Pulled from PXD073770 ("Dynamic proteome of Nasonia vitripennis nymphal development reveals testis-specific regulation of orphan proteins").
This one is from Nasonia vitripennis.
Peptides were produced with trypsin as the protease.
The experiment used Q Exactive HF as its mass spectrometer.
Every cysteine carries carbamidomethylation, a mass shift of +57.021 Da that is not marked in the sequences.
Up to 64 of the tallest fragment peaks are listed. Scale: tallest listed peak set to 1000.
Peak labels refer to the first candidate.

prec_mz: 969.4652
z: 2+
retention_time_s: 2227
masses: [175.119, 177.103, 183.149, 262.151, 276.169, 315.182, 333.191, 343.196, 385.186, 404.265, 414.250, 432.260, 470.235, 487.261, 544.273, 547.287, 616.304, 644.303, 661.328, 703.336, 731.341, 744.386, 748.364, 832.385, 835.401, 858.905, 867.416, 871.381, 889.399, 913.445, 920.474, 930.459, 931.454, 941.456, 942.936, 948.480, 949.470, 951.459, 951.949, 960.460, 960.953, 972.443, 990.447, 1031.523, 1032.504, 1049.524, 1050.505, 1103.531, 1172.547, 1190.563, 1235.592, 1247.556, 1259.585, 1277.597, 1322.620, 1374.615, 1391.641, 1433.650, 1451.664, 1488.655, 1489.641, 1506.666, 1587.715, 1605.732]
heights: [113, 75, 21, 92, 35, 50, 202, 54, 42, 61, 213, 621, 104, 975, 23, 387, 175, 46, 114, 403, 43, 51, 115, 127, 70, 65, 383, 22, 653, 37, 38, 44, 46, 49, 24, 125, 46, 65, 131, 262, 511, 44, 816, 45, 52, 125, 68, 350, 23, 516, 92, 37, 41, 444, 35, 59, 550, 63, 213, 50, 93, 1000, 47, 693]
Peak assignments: y1 +R (175.119), y2 +S (262.151), y4 +PQ (487.261), y5 +E (616.304), y6 +S (703.336), y7 +E (832.385), y8 +G (889.399), y9 +T (990.447), y10 +L (1103.531), y11 +S (1190.563), y12 +S (1277.597), y13 +N (1391.641), y14 +D (1506.666), y15 +V (1605.732), y16++ +K (867.416), b3 +GFK (333.191), b4 +V (432.260), b5 +D (547.287), b6 +N (661.328), b7 +S (748.364), b8 +S (835.401), b9 +L (948.480), b10 +T (1049.524), b12 +GE (1235.592), b13 +S (1322.620), b14 +E (1451.664), y4-NH3 (470.235), y8-H2O (871.381), y9-H2O (972.443), y11-H2O (1172.547), y12-H2O (1259.585), y13-NH3 (1374.615), y14-H2O (1488.655), y14-NH3 (1489.641), y15-H2O (1587.715), y16-NH3++ (858.905), b3-H2O (315.182), b4-H2O (414.250), b6-NH3 (644.303), b7-NH3 (731.341), b9-H2O (930.459), b9-NH3 (931.454), b10-H2O (1031.523), b10-NH3 (1032.504), b14-H2O (1433.650), a2 (177.103), a4 (404.265), precursor-H2O++ (960.460), precursor-NH3++ (960.953), internal FK (276.169), internal KVD (343.196)
Best candidate: GFKVDNSSLTGESEPQSR
Est. probability: 0.99
Competing matches: none
Modified residues: none
Chemical formula: C80H128N24O32
Theoretical neutral mass: 1936.9126 Da
Mass error: +1.6 ppm
Intensity explained: 95%
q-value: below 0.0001
Measured neutral mass: 1936.916 Da
Residues the ladder does not order: G1-F2, P15-Q16